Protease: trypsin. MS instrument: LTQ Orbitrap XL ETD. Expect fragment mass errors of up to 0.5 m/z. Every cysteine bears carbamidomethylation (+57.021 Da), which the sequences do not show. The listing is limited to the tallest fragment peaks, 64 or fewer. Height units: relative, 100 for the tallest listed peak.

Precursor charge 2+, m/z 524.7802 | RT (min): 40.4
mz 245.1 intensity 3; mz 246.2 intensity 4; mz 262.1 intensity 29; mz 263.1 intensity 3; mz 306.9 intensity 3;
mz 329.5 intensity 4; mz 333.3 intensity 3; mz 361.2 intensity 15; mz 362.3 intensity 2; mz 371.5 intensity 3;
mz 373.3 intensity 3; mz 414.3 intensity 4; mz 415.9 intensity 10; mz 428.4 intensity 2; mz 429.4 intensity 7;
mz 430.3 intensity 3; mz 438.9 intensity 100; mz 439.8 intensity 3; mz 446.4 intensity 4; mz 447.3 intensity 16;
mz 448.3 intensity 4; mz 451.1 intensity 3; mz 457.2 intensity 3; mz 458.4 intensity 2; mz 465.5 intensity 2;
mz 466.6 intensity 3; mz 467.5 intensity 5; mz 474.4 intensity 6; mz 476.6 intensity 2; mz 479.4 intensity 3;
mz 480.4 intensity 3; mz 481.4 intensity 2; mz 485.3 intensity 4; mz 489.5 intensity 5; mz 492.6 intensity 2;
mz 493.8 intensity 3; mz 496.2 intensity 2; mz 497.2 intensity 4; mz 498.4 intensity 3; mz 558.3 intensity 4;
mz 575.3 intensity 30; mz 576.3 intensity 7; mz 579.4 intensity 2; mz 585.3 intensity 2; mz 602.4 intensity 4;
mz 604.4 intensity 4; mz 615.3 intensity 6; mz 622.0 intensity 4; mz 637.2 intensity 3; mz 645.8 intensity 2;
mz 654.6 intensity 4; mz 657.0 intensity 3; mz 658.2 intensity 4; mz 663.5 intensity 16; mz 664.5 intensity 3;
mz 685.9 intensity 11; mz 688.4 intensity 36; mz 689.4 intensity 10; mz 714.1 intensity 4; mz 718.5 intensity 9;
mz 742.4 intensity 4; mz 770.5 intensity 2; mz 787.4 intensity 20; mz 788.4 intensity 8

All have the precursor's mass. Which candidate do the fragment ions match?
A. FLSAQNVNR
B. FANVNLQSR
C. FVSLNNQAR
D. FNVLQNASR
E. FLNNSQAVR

D. Matched b and y ions per candidate: 2 for A, 5 for B, 5 for C, 10 for D and 4 for E.

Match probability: 99%
Ion assignments: b_2+ or y_2+ 262.1, b_3+ 361.2, b_3+ 13C 362.3, y_4+ 447.3, y_4+ 13C 448.3, y_5+ 575.3, y_5+ 13C 576.3, b_5-NH3+ 585.3, b_5+ 602.4, y_6+ 688.4, y_6+ 13C 689.4, y_7+ or b_7+ 787.4